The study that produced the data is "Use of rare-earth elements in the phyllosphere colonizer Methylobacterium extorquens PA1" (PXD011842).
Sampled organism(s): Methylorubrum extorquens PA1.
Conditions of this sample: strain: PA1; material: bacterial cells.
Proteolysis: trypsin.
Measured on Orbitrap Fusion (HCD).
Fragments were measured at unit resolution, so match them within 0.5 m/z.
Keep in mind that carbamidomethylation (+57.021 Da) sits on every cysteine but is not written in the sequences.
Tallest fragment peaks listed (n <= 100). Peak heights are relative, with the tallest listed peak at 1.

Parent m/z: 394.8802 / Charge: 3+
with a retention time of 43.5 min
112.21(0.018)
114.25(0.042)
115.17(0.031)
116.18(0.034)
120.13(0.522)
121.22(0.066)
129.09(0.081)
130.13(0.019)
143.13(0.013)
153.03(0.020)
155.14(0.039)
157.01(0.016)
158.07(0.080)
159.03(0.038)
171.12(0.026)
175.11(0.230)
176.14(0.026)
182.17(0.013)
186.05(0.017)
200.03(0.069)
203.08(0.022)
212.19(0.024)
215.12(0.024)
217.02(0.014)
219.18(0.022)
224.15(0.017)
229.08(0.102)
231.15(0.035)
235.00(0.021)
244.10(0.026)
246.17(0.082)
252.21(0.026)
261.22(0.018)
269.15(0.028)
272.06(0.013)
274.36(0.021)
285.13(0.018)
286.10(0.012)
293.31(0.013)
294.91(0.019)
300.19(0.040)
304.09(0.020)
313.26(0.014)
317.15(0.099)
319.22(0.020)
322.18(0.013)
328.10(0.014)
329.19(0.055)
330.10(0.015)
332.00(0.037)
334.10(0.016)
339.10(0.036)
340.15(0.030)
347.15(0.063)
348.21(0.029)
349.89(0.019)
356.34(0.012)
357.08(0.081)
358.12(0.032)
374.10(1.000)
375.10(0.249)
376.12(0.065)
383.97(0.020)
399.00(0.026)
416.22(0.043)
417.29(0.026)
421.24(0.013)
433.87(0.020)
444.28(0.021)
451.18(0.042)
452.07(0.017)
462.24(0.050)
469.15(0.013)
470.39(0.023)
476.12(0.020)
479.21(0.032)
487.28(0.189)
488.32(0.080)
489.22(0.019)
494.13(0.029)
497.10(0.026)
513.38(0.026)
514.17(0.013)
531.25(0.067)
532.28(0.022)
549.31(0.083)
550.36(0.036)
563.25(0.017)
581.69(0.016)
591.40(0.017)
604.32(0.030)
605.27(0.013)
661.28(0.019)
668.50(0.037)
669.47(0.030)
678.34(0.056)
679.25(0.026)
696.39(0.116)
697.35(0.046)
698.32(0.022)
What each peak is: y1 at 175.11 | y2 at 246.17 | y3 at 317.15 | y4 at 374.10 | y5 at 487.28 | b3 at 347.15 | b4 at 462.24 | b5 at 549.31 | b6 at 696.39 | y1-NH3 at 158.07 | y2-NH3 at 229.08 | y4-NH3 at 357.08 | b3-H2O at 329.19 | a3 at 319.22 | imm. F at 120.13 | y4 iso1 at 375.10 | y5 iso1 at 488.32 | b5 iso1 at 550.36 | b6 iso1 at 697.35
Hits: {"KAFDSFIGAAR": "very high, 99%"}
Modified residues: none; Explained intensity: 60%; Measured neutral mass: 1181.619 Da; Order not fixed by the main ion series: K1-F3